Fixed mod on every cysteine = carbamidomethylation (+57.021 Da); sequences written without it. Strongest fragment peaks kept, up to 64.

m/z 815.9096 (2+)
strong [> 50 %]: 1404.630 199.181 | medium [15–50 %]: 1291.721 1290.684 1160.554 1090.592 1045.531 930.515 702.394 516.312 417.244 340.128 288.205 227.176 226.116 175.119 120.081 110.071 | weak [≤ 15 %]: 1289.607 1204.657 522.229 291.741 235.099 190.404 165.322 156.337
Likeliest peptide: LLDEDDDLWVELR
How sure: probable
Next best: none
Modifications: none
Precursor mass error: +9.8 ppm
Matched intensity: 61%
Protein's organism: Homo sapiens
Specificity: one end was not made by the enzyme
Residues the ladder does not order: D7-L8
Annotation: y(11) at 1404.63 | a(2) at 199.18 | y(9) at 1160.55 | y(5) at 702.39 | y(8) at 1045.53 | y(1) at 175.12 | y(7) at 930.52 | b(2) at 227.18 | y(4) at 516.31 | y(3) at 417.24 | y(2) at 288.21 | y(10) at 1289.61

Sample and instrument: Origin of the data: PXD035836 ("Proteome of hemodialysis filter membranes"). Taxonomy: Homo sapiens. Recorded for this sample: material: hemodialysis membrane eluate; clinical group: end stage renal disease; treatment: hemodialysis; extract: chaotropic buffer elution; time: day 9; method: Orbitrap Exploris 480 with FAIMS. Enzyme used for proteolysis: trypsin. Fragmentation | HCD.